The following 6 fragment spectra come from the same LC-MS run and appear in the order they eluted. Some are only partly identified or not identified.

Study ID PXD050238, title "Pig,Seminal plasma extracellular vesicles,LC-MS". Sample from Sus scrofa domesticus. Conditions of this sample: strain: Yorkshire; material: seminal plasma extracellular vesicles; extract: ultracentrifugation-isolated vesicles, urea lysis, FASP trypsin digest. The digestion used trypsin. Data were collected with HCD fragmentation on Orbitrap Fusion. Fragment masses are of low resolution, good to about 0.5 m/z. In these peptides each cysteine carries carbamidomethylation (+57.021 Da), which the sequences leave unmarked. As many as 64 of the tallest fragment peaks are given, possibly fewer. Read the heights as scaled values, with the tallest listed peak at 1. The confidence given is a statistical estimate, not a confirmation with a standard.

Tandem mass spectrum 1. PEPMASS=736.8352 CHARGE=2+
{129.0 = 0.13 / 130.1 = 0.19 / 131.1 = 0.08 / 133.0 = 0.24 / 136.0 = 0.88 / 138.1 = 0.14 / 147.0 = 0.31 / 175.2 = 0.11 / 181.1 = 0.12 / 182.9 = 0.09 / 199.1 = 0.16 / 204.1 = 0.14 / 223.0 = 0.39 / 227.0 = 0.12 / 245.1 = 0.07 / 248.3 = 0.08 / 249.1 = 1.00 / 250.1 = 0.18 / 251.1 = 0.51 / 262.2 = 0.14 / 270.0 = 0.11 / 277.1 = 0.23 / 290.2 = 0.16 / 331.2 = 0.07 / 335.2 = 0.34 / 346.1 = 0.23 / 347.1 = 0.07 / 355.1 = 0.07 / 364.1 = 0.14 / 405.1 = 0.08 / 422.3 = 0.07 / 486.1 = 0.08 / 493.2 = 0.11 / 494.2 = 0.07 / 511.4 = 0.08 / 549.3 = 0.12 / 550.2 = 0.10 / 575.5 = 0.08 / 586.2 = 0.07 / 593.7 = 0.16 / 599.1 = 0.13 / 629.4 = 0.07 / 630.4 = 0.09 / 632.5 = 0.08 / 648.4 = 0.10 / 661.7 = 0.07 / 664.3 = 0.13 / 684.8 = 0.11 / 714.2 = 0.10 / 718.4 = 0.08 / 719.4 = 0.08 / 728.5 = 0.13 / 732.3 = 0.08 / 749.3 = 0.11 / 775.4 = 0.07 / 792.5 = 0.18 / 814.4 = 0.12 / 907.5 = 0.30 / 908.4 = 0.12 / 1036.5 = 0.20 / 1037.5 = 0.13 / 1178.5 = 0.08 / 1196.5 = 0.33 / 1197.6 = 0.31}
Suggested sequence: YICEN[Deamidated]QDTISTK
Assignment confidence: fairly confident
Lower-ranked matches: n/a
Molecular formula: C61H97N15O25S; Monoisotopic mass: 1471.6501 Da; Precursor error: +3.9 ppm; Residues whose order the peaks leave open: Y1-I2, Q6-D7, T8-I9
Ion assignments: {"y1-H2O": 129.0, "y1-NH3": 130.1, "y1": 147.0, "y2": 248.3, "a2": 249.1, "b2": 277.1, "y3": 335.2, "y5": 549.3, "b5-NH3 or y6": 664.3, "y7-NH3": 775.4, "y7": 792.5, "y8": 907.5, "y8 M+1": 908.4, "y9": 1036.5, "y9 M+1": 1037.5, "y10-H2O": 1178.5, "y10": 1196.5}

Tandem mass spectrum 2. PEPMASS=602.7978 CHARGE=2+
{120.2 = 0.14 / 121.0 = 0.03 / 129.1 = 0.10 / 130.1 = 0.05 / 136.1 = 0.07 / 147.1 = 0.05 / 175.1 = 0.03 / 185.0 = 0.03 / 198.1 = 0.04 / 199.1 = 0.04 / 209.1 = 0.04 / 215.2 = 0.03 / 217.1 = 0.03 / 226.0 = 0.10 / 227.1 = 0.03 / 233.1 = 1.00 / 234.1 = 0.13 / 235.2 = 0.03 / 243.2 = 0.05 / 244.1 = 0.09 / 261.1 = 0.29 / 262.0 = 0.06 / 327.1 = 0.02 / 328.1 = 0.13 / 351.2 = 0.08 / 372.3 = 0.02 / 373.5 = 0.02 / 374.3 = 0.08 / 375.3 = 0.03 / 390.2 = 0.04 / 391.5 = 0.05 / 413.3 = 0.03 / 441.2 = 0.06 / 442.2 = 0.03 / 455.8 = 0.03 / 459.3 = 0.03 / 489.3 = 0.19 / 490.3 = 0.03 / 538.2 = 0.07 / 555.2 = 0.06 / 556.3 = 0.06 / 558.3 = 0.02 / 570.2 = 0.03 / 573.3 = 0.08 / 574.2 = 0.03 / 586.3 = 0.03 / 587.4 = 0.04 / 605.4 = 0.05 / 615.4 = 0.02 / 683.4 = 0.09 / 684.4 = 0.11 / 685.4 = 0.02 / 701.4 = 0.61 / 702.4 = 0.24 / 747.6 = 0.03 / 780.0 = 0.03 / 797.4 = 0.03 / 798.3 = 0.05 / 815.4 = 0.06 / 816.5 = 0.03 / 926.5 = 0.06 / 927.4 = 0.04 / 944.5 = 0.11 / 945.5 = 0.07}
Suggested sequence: FIENPNDLN[Deamidated]K
Assignment confidence: leaning
Lower-ranked matches: FIENPN[Deamidated]DLNK - doubtful
Ion assignments (first sequence): {"y1-H2O": 129.1, "y1": 147.1, "a2": 233.1, "b2-H2O": 243.2, "b2": 261.1, "y6^2+": 351.2, "b3": 390.2, "y4": 490.3, "a5": 573.3, "y5-H2O": 586.3, "y6-H2O": 683.4, "y6-NH3": 684.4, "y6-NH3 M+1": 685.4, "y6": 701.4, "y6 M+1": 702.4, "y7-H2O": 797.4, "y7-NH3": 798.3, "y7": 815.4, "y7 M+1": 816.5, "y8": 944.5, "y8 M+1": 945.5}

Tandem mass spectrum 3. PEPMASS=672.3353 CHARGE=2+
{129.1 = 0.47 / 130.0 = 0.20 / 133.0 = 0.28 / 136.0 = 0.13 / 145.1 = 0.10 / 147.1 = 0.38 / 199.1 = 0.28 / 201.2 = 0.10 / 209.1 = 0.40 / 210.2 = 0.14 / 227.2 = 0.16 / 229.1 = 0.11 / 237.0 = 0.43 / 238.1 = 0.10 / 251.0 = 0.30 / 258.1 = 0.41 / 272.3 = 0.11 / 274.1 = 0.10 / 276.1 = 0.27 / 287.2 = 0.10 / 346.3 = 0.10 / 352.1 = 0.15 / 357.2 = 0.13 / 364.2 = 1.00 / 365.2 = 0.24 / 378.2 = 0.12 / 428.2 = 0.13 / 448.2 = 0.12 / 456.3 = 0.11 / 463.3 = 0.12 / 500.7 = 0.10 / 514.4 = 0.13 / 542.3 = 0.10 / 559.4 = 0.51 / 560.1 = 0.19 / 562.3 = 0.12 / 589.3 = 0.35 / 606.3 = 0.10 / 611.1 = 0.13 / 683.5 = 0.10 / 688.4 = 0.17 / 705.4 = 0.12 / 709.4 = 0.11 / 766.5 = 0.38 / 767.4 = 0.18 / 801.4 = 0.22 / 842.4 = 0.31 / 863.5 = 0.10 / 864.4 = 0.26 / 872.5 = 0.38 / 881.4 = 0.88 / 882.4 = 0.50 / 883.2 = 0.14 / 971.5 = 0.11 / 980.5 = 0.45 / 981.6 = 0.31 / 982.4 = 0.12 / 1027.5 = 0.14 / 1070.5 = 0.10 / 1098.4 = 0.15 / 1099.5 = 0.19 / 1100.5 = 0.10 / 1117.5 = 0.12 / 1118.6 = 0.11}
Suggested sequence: ILHVN[Deamidated]GFNGDEK
Assignment confidence: fairly confident
Lower-ranked matches: ILHVNGFN[Deamidated]GDEK - doubtful
Molecular formula: C59H90N16O20; Monoisotopic mass: 1342.6517 Da; Precursor error: +3.2 ppm; Residues whose order the peaks leave open: G9-D10
Ion assignments (first sequence): {"y1-H2O": 129.1, "y1": 147.1, "a2": 199.1, "b2-H2O": 209.1, "b2": 227.2, "y2": 276.1, "b3-H2O": 346.3, "b3": 364.2, "b3 M+1": 365.2, "y4": 448.2, "b4": 463.3, "y10^2+": 559.4, "y5": 562.3, "y6": 709.4, "y7": 766.5, "y7 M+1": 767.4, "y8-NH3": 864.4, "y8": 881.4, "y8 M+1": 882.4, "y9": 980.5, "y9 M+1": 981.6, "y10-H2O": 1099.5, "y10-H2O M+1": 1100.5, "y10": 1117.5, "y10 M+1": 1118.6}

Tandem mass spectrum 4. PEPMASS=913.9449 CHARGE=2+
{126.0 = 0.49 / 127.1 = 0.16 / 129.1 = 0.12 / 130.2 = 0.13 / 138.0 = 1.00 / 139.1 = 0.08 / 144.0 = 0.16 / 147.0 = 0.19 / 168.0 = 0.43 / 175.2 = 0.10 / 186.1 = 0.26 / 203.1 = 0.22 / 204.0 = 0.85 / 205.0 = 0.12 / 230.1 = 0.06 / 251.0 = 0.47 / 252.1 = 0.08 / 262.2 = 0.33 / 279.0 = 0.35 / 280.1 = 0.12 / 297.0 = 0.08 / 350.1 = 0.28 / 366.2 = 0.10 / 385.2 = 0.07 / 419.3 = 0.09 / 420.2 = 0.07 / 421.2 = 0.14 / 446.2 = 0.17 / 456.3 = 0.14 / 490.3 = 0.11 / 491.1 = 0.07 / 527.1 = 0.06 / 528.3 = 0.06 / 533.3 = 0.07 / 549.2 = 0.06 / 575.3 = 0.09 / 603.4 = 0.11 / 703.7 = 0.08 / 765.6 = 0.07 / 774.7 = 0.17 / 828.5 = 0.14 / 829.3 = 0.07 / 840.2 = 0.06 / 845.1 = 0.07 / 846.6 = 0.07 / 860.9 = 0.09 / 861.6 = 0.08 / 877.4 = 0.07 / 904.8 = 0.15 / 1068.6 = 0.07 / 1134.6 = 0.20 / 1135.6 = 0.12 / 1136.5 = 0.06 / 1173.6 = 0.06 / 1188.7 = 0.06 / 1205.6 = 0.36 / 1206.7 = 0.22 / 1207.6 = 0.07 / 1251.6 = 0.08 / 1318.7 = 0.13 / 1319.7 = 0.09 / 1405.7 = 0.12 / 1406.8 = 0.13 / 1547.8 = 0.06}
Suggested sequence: FMAASIASSNRDEALDK selected as M+1
Assignment confidence: confident
Lower-ranked matches: n/a
Molecular formula: C76H124N22O28S; Monoisotopic mass: 1824.8676 Da; Residues whose order the peaks leave open: F1-M2, S8-N10, A14-L15
Ion assignments: {"y1-H2O": 129.1, "y1-NH3": 130.2, "y1": 147.0, "a2": 251.0, "y2": 262.2, "b2": 279.0, "b3": 350.1, "b4": 421.2, "y4": 446.2, "b5-H2O": 490.3, "y5": 575.3, "y11^2+ or b6-H2O": 603.4, "y13^2+": 703.7, "y15-H2O^2+": 765.6, "y7": 846.6, "parent-H2O^2+": 904.8, "y10": 1134.6, "y10 M+1": 1135.6, "b11": 1136.5, "y11-NH3": 1188.7, "y11": 1205.6, "y11 M+1": 1206.7, "b12": 1251.6, "y12": 1318.7, "y12 M+1": 1319.7, "y13": 1405.7, "y13 M+1": 1406.8}

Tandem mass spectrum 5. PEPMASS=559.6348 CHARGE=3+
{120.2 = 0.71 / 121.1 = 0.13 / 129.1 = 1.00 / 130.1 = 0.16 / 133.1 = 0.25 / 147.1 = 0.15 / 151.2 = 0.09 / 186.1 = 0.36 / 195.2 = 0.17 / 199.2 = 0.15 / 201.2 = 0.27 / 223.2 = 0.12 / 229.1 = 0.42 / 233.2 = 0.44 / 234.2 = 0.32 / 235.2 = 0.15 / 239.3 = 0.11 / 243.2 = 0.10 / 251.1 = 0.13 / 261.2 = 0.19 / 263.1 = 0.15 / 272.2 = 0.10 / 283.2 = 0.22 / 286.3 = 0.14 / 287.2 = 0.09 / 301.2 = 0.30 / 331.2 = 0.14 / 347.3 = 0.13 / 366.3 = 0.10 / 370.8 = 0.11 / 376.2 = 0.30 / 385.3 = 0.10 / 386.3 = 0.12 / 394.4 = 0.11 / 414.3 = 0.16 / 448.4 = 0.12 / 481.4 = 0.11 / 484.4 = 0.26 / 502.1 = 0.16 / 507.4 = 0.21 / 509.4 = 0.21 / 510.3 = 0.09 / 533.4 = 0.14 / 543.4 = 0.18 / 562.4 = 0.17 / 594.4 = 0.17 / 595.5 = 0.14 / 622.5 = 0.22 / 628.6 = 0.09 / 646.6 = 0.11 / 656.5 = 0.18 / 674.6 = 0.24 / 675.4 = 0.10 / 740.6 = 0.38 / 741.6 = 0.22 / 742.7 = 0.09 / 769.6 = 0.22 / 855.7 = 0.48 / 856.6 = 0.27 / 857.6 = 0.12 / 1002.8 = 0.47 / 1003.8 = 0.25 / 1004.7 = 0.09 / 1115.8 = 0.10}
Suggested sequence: GKDIFIFDGAQHISK selected as M+1
Assignment confidence: confident
Lower-ranked matches: n/a
Molecular formula: C77H118N20O22; Monoisotopic mass: 1674.8730 Da; Residues whose order the peaks leave open: G1-K2, G9-Q11, I13-S14
Ion assignments: {"F immonium": 120.2, "y1": 147.1, "b3^2+": 151.2, "b2": 186.1, "b3-H2O": 283.2, "y8^3+": 286.3, "b3": 301.2, "y3": 347.3, "y7^2+": 370.8, "b4": 414.3, "y4": 484.4, "y9^2+": 502.1, "b5-H2O": 543.4, "y5-H2O": 594.4, "a6": 646.6, "b6-H2O or b12-H2O^2+": 656.5, "b6": 674.6, "b6 M+1": 675.4, "y7": 740.6, "y7 M+1": 741.6, "y8": 855.7, "y8 M+1": 856.6, "y9": 1002.8, "y9 M+1": 1003.8, "y10": 1115.8}

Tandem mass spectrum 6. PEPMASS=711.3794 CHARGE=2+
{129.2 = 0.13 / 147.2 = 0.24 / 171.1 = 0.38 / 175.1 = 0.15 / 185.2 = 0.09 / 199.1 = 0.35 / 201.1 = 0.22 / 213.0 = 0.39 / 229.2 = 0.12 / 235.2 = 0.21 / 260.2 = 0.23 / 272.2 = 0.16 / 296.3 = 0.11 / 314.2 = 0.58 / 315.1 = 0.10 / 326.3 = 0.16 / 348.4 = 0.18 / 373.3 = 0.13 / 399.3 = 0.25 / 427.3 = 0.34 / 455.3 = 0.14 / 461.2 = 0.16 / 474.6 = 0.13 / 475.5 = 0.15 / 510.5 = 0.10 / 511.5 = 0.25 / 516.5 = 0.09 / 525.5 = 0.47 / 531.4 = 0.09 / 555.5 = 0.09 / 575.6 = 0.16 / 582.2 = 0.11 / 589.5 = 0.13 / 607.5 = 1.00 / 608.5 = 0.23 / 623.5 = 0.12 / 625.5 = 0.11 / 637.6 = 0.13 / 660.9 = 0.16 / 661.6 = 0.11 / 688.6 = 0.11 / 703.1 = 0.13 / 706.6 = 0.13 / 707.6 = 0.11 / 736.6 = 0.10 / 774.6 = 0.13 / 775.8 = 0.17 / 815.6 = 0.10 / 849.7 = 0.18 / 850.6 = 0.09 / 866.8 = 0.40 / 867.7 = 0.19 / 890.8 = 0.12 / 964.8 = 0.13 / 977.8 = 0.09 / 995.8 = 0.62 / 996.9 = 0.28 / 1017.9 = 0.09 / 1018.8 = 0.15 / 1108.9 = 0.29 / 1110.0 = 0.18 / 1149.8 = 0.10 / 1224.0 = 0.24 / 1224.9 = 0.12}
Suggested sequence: TPN[Deamidated]IECVPHLIK
Assignment confidence: confident
Lower-ranked matches: n/a
Molecular formula: C63H104N16O19S; Monoisotopic mass: 1420.7384 Da; Precursor error: +4.1 ppm; Residues whose order the peaks leave open: none
Ion assignments: {"y1-H2O": 129.2, "y1": 147.2, "a2": 171.1, "b2": 199.1, "y2": 260.2, "b3-H2O": 296.3, "b3": 314.2, "y3": 373.3, "a4": 399.3, "b4": 427.3, "y4": 510.5, "b9^2+": 525.5, "y5-H2O": 589.5, "y5": 607.5, "y5 M+1": 608.5, "y11^2+": 660.9, "y6": 706.6, "b7": 815.6, "y7": 866.8, "y7 M+1": 867.7, "y8": 995.8, "y8 M+1": 996.9, "y9": 1108.9, "y9 M+1": 1110.0}